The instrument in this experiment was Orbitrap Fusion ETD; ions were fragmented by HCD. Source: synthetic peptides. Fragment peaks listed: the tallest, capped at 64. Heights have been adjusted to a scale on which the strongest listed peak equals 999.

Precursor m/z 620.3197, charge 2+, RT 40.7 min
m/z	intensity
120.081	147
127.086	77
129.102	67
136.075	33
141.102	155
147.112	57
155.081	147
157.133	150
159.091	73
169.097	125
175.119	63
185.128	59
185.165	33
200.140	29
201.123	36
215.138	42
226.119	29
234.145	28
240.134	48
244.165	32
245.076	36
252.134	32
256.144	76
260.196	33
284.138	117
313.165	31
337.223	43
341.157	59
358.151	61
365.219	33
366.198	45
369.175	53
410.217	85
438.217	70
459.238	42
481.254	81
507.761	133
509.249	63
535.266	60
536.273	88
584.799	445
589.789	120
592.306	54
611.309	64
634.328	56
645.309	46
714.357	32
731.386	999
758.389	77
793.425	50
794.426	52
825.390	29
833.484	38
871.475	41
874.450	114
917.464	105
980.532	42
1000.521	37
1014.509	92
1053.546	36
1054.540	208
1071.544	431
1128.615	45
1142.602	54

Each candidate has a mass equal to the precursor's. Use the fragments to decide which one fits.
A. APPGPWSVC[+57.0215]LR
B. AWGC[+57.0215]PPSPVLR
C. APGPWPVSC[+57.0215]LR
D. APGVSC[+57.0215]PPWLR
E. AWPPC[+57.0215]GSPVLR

Selected: C, APGPWPVSC[+57.0215]LR.

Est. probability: 99%
Annotated peaks: 127.086 internal PG-28 | 141.102 a2 | 155.081 internal PG | 159.091 imm(W) | 169.097 b2 | 175.119 y1 | 226.119 b3 | 252.134 internal PGP | 256.144 internal PW-28 | 284.138 internal PW | 341.157 internal GPW | 366.198 y6^2+ | 438.217 internal PGPW | 459.238 y7^2+ | 481.254 a5 | 507.761 y8^2+ | 509.249 b5 | 535.266 y4 | 536.273 y9^2+ | 584.799 y10^2+ | 611.309 precursor-18^2+ | 634.328 y5 | 714.357 y6-17 | 731.386 y6 | 917.464 y7 | 1014.509 y8 | 1071.544 y9